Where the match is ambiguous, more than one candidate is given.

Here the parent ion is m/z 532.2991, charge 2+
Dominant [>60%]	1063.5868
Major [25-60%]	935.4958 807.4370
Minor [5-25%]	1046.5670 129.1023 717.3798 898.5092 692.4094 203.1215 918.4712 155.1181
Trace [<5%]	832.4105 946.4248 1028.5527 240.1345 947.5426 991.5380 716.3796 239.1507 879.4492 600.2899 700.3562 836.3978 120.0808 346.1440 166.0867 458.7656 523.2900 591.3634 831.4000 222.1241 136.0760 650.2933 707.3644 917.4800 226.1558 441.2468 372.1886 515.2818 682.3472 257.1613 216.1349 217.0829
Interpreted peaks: y1+ at 166.09; y5+ at 591.36; y6+ at 692.41; y7+ at 807.44; y8+ at 935.50; b2+ at 257.16; b3+ at 372.19; b8+ at 898.51; y8-H2O+ at 917.48; y8-NH3+ at 918.47; b2-H2O+ at 239.15; b2-NH3+ at 240.13; b8-NH3++ at 441.25; precursor-H2O++ at 523.29; precursor+ at 1063.59; imm(F) at 120.08
Best match: KQDTVRVAF
Reliability: confident
Modifications: none; Monoisotopic mass: 1062.5822 Da; Share of listed intensity explained: 68%; Protein: Maestro heat-like repeat-containing protein family member 1 (MROH1, Q8NDA8); Residues: 177-185; Taxon: Homo sapiens; Observed mass: 1062.584 Da; Stretches of unproven order: V5-A8

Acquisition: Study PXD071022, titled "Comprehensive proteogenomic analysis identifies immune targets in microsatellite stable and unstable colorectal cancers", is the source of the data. Taxon: Homo sapiens. Enzyme: none (no digestion step). The experiment used Orbitrap Ascend as its mass spectrometer.